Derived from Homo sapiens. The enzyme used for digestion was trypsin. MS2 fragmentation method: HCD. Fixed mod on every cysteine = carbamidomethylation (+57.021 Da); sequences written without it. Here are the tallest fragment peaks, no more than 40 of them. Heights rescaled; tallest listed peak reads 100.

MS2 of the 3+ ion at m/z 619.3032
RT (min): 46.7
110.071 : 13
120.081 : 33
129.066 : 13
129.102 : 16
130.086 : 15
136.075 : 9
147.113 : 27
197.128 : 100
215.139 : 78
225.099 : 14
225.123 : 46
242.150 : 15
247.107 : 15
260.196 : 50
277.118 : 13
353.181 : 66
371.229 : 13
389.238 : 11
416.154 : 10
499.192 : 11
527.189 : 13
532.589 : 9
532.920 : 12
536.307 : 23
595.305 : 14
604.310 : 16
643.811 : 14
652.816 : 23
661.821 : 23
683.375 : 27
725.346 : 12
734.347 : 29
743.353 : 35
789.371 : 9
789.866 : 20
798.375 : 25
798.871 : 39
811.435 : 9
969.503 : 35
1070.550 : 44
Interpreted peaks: 147.11 is y1 +K, 260.20 is y2 +I, 389.24 is y3 +E, 536.31 is y4 +F, 683.38 is y5 +F, 811.44 is y6 +Q, 969.50 is y8 +GT, 1070.55 is y9 +T, 604.31 is y10²⁺ +H, 661.82 is y11²⁺ +N[Deamidated], 743.35 is y12²⁺ +Y, 129.10 is y1-H2O, 130.09 is y1-NH3, 371.23 is y3-H2O, 595.31 is y10-H2O²⁺, 652.82 is y11-H2O²⁺, 734.35 is y12-H2O²⁺, 798.38 is y13-H2O²⁺, 798.87 is y13-NH3²⁺, 225.12 is b2-H2O, 353.18 is b3-H2O, 215.14 is a2, 242.15 is internal LQ, 277.12 is internal FE, 416.15 is internal YN[Deamidated]H, 110.07 is imm. H, 120.08 is imm. F, 136.08 is imm. Y
Interpretation: ELQYN[Deamidated]HTGTQFFEIK
Chance of being right: 90%
Source protein: Tubulinyl-Tyr carboxypeptidase 1 (VASH1, Q7L8A9) | Observed mass: 1854.888 Da | Order taken from the database: E1-Q3, G8-T9